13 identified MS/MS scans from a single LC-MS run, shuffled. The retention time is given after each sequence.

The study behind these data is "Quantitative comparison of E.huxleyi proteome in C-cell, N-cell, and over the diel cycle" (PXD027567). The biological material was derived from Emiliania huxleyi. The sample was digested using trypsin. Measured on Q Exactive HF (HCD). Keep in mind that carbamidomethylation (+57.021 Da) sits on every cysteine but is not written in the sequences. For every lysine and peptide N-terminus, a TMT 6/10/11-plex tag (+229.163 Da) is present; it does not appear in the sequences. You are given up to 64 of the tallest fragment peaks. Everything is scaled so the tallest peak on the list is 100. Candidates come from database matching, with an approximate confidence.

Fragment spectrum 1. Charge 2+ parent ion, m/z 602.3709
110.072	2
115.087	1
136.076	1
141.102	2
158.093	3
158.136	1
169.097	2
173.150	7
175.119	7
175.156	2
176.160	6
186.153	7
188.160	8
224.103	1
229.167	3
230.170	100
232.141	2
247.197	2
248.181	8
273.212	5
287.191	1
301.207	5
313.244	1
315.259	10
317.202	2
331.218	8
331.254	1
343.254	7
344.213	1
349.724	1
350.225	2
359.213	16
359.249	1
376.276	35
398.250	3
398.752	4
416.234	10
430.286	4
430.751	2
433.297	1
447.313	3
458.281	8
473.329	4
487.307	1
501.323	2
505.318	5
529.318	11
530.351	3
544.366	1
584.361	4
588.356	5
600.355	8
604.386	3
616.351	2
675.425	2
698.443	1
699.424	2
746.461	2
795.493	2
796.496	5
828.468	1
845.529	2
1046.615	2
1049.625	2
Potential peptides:
1) EVAAVEK, firm, 99%
Interpreted peaks: 230.170 -> whole tag, 331.218 -> a1+, 359.213 -> b1+, 359.249 -> y1-NH3+, 376.276 -> y1+, 430.286 -> a2+, 458.281 -> b2+, 487.307 -> y2-H2O+, 501.323 -> a3+, 505.318 -> y2+, 529.318 -> b3+, 600.355 -> b4+, 604.386 -> y3+, 675.425 -> y4+, 699.424 -> b5+, 746.461 -> y5+, 828.468 -> b6+, 845.529 -> y6+
RT: 54.5 min

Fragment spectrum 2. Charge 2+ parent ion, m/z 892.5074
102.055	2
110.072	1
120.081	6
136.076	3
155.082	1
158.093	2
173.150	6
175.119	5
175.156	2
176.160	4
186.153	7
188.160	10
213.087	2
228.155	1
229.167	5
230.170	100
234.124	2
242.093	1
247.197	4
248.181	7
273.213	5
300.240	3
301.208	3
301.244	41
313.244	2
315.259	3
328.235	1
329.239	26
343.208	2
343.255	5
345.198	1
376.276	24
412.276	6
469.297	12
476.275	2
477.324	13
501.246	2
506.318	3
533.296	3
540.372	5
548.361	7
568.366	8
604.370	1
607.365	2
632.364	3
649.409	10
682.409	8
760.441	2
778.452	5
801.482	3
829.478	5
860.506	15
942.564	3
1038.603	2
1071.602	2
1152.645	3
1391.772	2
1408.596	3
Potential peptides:
1) VM[Oxidation]GVNFIETATK, firm, 99%
Interpreted peaks: 102.055 -> immonium E, 120.081 -> immonium F, 230.170 -> whole tag, 301.244 -> a1+, 329.239 -> b1+, 376.276 -> y1+, 412.276 -> b2-CH4SO+, 469.297 -> b3-CH4SO+, 476.275 -> b2+, 477.324 -> y2+, 533.296 -> b3+, 548.361 -> y3+, 568.366 -> b4-CH4SO+, 604.370 -> a4+, 632.364 -> b4+, 649.409 -> y4+, 682.409 -> b5-CH4SO+, 760.441 -> y5-H2O+, 778.452 -> y5+, 829.478 -> b6-CH4SO+, 860.506 -> precursor-CH4SO++, 942.564 -> b7-CH4SO+, 1038.603 -> y7+, 1071.602 -> b8-CH4SO+, 1152.645 -> y8+, 1391.772 -> y11-CH4SO+
RT: 160.4 min

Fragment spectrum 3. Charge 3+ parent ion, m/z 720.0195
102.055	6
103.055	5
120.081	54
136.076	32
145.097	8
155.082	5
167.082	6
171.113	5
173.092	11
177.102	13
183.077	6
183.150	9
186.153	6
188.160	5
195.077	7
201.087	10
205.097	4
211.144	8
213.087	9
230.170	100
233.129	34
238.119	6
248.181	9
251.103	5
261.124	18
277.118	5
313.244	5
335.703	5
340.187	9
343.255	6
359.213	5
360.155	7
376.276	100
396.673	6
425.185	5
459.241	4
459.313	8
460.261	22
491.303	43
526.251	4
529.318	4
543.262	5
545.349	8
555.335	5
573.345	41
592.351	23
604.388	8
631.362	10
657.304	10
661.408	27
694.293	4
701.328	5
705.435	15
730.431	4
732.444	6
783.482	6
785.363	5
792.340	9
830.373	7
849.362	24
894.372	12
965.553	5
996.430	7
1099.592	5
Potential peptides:
1) DNM[Oxidation]DAGFETAEAGLDK, firm, 99%
Interpreted peaks: 102.055 -> immonium E, 120.081 -> immonium F, 230.170 -> whole tag, 376.276 -> y1+, 459.241 -> b2+, 491.303 -> y2+, 604.388 -> y3+, 657.304 -> b4-CH4SO+, 661.408 -> y4+, 732.444 -> y5+, 785.363 -> b6-CH4SO+, 792.340 -> b5+, 849.362 -> b6+, 996.430 -> b7+
Likely also present: M[Oxidation]DDSAEIGQPYLTDK [z=3] - 592.351 -> y3+, 694.293 -> b4+, 705.435 -> y4+, 894.372 -> b6+, 965.553 -> y6+
RT: 129.5 min

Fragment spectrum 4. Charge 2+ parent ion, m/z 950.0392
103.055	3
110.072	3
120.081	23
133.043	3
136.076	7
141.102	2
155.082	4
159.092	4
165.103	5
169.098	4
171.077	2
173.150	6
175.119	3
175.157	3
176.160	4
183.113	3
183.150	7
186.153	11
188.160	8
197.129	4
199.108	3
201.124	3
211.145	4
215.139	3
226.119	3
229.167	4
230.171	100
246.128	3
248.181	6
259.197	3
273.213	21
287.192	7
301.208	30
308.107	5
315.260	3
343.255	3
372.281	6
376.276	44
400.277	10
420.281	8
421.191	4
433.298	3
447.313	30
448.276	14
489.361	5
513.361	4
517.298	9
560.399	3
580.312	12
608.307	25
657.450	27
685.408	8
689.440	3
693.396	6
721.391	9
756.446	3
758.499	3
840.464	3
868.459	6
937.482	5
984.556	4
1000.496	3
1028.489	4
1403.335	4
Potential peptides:
1) AFCLFCLTPIAK, firm, 99%
Interpreted peaks: 120.081 -> immonium F, 133.043 -> immonium C(cam), 183.150 -> internal PI-CO, 197.129 -> internal LT-H2O, 199.108 -> internal TP, 211.145 -> internal PI, 215.139 -> internal LT, 230.171 -> whole tag, 273.213 -> a1+, 301.208 -> b1+, 308.107 -> internal FC, 376.276 -> y1+, 420.281 -> a2+, 421.191 -> internal FCL, 447.313 -> y2+, 448.276 -> b2+, 560.399 -> y3+, 580.312 -> a3+, 608.307 -> b3+, 657.450 -> y4+, 693.396 -> a4+, 721.391 -> b4+, 758.499 -> y5+, 840.464 -> a5+, 868.459 -> b5+, 1000.496 -> a6+, 1028.489 -> b6+
RT: 227.2 min

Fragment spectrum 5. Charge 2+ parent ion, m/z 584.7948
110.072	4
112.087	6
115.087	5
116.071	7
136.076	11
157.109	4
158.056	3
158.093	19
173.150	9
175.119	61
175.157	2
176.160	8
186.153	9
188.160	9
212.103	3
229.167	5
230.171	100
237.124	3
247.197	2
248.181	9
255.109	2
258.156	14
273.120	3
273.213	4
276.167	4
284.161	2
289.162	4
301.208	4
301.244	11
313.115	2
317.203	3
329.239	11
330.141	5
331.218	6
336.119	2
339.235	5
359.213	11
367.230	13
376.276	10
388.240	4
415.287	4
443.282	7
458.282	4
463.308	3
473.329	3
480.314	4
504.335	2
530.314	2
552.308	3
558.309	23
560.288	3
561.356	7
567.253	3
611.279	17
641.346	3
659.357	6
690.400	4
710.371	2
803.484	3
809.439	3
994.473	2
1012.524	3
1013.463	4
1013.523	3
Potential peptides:
1) VNDTYGDR, good, 95%
Interpreted peaks: 112.087 -> immonium R-NH3, 136.076 -> immonium Y, 157.109 -> y1-H2O+, 158.093 -> y1-NH3+, 175.119 -> y1+, 230.171 -> whole tag, 273.120 -> y2-NH3+, 301.244 -> a1+, 329.239 -> b1+, 330.141 -> y3-NH3+, 336.119 -> internal YGD, 415.287 -> a2+, 443.282 -> b2+, 530.314 -> a3+, 558.309 -> b3+, 611.279 -> y5+, 641.346 -> b4-H2O+, 659.357 -> b4+, 994.473 -> b7+
Likely also present: HIEGGAK [z=2] - 376.276 -> y1+, 480.314 -> b2+, 504.335 -> y3+, 561.356 -> y4+, 690.400 -> y5+, 803.484 -> y6+
RT: 24.4 min

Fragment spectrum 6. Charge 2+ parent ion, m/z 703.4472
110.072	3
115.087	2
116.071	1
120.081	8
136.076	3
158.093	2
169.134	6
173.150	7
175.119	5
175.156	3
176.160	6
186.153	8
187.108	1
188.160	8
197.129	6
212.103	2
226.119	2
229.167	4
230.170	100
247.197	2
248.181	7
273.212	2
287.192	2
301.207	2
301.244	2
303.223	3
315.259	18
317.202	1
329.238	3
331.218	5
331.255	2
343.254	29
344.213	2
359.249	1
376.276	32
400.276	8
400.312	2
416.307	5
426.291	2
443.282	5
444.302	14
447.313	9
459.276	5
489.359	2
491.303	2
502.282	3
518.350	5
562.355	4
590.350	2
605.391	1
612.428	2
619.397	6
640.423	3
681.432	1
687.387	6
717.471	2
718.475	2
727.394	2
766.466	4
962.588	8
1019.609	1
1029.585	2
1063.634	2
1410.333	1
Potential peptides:
1) LTPVFTAAK, firm, 99%
Interpreted peaks: 120.081 -> immonium F, 230.170 -> whole tag, 315.259 -> a1+, 343.254 -> b1+, 359.249 -> y1-NH3+, 376.276 -> y1+, 416.307 -> a2+, 426.291 -> b2-H2O+, 444.302 -> b2+, 447.313 -> y2+, 518.350 -> y3+, 612.428 -> a4+, 619.397 -> y4+, 640.423 -> b4+, 766.466 -> y5+, 962.588 -> y7+, 1063.634 -> y8+
RT: 147.8 min

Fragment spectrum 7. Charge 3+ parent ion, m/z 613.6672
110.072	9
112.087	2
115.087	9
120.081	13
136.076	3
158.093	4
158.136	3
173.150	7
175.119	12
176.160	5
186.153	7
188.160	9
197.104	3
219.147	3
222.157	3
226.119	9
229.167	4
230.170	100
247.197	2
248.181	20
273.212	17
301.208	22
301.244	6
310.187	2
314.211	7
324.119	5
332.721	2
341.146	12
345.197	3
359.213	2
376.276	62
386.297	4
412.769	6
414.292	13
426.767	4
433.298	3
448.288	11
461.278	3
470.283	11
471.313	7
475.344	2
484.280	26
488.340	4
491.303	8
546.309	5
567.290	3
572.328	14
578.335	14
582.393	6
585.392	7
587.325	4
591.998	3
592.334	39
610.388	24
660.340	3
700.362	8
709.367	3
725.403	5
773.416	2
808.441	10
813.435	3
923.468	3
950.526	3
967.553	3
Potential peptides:
1) ALGRPQDM[Oxidation]FSDK, firm, 99%
Interpreted peaks: 112.087 -> immonium R-NH3, 120.081 -> immonium F, 230.170 -> whole tag, 273.212 -> a1+, 301.208 -> b1+, 314.211 -> b4++, 341.146 -> internal PQD, 376.276 -> y1+, 386.297 -> a2+, 414.292 -> b2+, 426.767 -> b6++, 471.313 -> b3+, 484.280 -> b7++, 491.303 -> y2+, 578.335 -> y3+, 592.334 -> precursor-CH4SO+++, 610.388 -> b4-NH3+, 725.403 -> y4+, 808.441 -> y5-CH4SO+, 923.468 -> y6-CH4SO+, 950.526 -> b7-NH3+, 967.553 -> b7+
RT: 73.9 min

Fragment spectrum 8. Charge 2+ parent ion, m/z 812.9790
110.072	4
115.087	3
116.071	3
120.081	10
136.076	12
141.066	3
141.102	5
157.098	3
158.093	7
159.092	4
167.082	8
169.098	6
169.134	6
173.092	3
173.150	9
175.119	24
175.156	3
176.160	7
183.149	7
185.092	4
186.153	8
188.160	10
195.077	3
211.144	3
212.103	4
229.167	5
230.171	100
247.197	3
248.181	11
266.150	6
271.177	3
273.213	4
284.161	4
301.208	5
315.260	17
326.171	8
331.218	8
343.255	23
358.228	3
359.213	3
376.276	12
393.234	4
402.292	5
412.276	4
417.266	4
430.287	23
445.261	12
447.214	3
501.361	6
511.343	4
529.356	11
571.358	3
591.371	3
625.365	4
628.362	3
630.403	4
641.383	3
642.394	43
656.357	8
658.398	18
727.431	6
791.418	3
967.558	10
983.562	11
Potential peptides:
1) LSVEPLDAPSVLR, firm, 99%
Interpreted peaks: 158.093 -> y1-NH3+, 175.119 -> y1+, 230.171 -> whole tag, 266.150 -> internal PSV-H2O, 271.177 -> y2-NH3+, 284.161 -> internal PSV, 315.260 -> a1+, 326.171 -> internal VEP, 343.255 -> b1+, 402.292 -> a2+, 412.276 -> b2-H2O+, 430.287 -> b2+, 501.361 -> a3+, 511.343 -> b3-H2O+, 529.356 -> b3+, 571.358 -> y5+, 625.365 -> y6-NH3+, 630.403 -> a4+, 642.394 -> y6+, 658.398 -> b4+, 967.558 -> y9+, 983.562 -> b7+
RT: 181.0 min

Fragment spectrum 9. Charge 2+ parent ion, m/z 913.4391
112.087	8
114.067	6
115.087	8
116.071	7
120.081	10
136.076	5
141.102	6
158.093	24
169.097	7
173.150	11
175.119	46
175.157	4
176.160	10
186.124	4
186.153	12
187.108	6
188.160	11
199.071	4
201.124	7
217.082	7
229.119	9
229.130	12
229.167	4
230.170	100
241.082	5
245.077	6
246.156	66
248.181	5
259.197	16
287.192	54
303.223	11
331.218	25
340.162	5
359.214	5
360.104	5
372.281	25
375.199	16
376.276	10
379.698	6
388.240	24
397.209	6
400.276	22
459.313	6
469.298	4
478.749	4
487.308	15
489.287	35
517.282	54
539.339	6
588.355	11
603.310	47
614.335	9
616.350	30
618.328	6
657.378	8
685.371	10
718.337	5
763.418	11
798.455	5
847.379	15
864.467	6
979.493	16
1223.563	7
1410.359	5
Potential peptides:
1) GLSEFTDEDVEEAR, firm, 99%
Interpreted peaks: 112.087 -> immonium R-NH3, 120.081 -> immonium F, 158.093 -> y1-NH3+, 175.119 -> y1+, 199.071 -> internal SE-H2O, 201.124 -> internal LS, 217.082 -> internal SE, 229.119 -> internal VE, 229.130 -> y2-NH3+, 230.170 -> whole tag, 245.077 -> internal DE, 246.156 -> y2+, 259.197 -> a1+, 287.192 -> b1+, 360.104 -> internal DED, 372.281 -> a2+, 375.199 -> y3+, 400.276 -> b2+, 459.313 -> a3+, 469.298 -> b3-H2O+, 487.308 -> b3+, 588.355 -> a4+, 603.310 -> y5+, 616.350 -> b4+, 718.337 -> y6+, 763.418 -> b5+, 847.379 -> y7+, 864.467 -> b6+, 979.493 -> b7+, 1223.563 -> b9+
RT: 129.2 min

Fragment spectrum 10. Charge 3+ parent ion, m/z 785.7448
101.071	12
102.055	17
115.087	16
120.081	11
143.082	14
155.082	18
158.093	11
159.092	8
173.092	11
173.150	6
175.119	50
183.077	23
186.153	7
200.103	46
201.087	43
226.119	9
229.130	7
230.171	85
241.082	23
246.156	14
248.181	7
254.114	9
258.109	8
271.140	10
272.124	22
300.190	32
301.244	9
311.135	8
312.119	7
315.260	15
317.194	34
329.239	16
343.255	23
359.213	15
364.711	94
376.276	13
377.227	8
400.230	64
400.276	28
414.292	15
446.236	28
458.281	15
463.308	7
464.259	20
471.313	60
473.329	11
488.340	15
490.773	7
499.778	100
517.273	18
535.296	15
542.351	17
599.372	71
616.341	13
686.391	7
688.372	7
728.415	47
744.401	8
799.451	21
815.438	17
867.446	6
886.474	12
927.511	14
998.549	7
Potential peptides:
1) VAAQEAQAAAEAEAAQVAEAAR, firm, 99%
Interpreted peaks: 101.071 -> immonium Q, 102.055 -> immonium E, 158.093 -> y1-NH3+, 175.119 -> y1+, 229.130 -> y2-NH3+, 230.171 -> whole tag, 246.156 -> y2+, 254.114 -> internal AAE-H2O, 271.140 -> internal AAQ, 272.124 -> internal AAE, 301.244 -> a1+, 317.194 -> y3+, 329.239 -> b1+, 400.276 -> b2+, 446.236 -> y4+, 471.313 -> b3+, 517.273 -> y5+, 599.372 -> b4+, 616.341 -> y6+, 728.415 -> b5+, 744.401 -> y7+, 799.451 -> b6+, 815.438 -> y8+, 886.474 -> y9+, 927.511 -> b7+, 998.549 -> b8+
RT: 184.7 min

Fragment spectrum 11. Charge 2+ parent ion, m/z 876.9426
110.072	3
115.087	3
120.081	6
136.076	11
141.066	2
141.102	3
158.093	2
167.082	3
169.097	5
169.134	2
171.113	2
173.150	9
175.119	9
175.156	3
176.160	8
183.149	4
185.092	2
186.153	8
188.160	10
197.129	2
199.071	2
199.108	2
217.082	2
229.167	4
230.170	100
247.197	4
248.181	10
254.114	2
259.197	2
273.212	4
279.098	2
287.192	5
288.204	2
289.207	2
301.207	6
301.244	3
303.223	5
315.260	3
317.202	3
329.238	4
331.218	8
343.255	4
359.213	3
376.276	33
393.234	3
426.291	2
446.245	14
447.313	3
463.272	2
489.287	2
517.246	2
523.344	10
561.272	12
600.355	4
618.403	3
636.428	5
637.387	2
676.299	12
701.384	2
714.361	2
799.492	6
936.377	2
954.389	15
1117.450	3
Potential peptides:
1) TDDDYDYLFK, firm, 99%
Interpreted peaks: 120.081 -> immonium F, 136.076 -> immonium Y, 230.170 -> whole tag, 303.223 -> a1+, 331.218 -> b1+, 376.276 -> y1+, 446.245 -> b2+, 523.344 -> y2+, 561.272 -> b3+, 636.428 -> y3+, 676.299 -> b4+, 799.492 -> y4+, 936.377 -> b6-H2O+, 954.389 -> b6+, 1117.450 -> b7+
RT: 171.2 min

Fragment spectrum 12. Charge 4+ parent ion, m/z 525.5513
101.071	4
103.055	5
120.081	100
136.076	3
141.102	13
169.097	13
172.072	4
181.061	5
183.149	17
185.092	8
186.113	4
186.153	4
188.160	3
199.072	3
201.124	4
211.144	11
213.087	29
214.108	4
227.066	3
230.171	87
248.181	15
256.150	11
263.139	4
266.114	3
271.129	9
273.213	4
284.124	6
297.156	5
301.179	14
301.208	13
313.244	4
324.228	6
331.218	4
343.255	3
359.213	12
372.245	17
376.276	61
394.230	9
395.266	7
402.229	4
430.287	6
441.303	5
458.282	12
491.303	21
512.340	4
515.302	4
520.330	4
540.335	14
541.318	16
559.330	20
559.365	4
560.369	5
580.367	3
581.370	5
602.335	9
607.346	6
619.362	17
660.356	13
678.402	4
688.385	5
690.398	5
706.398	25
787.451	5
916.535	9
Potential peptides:
1) EVTFPILAPDPAQDK, firm, 99%
Interpreted peaks: 101.071 -> immonium Q, 120.081 -> immonium F, 141.102 -> internal AP-CO, 169.097 -> internal AP, 183.149 -> internal PI-CO, 185.092 -> internal PD-CO, 201.124 -> internal VT, 211.144 -> internal PI, 213.087 -> internal PD, 230.171 -> whole tag, 284.124 -> internal APD, 297.156 -> internal PAQ, 301.179 -> y3-H2O++, 324.228 -> internal PIL, 331.218 -> a1+, 359.213 -> b1+, 376.276 -> y1+, 394.230 -> y5++, 395.266 -> internal PILA, 430.287 -> a2+, 458.282 -> b2+, 491.303 -> y2+, 541.318 -> b3-H2O+, 559.330 -> b3+, 602.335 -> y3-NH3+, 607.346 -> internal PILAPD, 619.362 -> y3+, 678.402 -> a4+, 688.385 -> b4-H2O+, 690.398 -> y4+, 706.398 -> b4+, 787.451 -> y5+, 916.535 -> b6+
RT: 196.7 min

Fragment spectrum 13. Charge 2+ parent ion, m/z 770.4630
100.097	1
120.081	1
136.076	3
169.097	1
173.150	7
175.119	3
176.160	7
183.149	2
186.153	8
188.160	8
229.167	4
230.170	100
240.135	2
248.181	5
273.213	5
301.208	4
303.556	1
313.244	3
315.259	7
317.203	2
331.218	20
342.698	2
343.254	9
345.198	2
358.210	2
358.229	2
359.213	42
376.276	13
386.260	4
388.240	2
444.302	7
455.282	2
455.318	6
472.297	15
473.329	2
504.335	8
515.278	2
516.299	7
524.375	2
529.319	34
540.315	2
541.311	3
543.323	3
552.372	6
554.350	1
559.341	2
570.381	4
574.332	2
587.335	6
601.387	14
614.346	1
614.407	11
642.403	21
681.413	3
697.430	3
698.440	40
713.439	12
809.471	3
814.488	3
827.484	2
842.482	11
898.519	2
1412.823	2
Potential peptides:
1) ELGIAEPPKQ, firm, 99%
Interpreted peaks: 230.170 -> whole tag, 331.218 -> a1+, 359.213 -> b1+, 444.302 -> a2+, 455.318 -> internal PK, 472.297 -> b2+, 504.335 -> y2+, 529.319 -> b3+, 552.372 -> internal PPK, 601.387 -> y3+, 614.407 -> a4+, 642.403 -> b4+, 681.413 -> y4-NH3+, 697.430 -> b9++, 698.440 -> y4+, 713.439 -> b5+, 809.471 -> y5-H2O+, 814.488 -> a6+, 827.484 -> y5+, 842.482 -> b6+, 898.519 -> y6+
RT: 104.8 min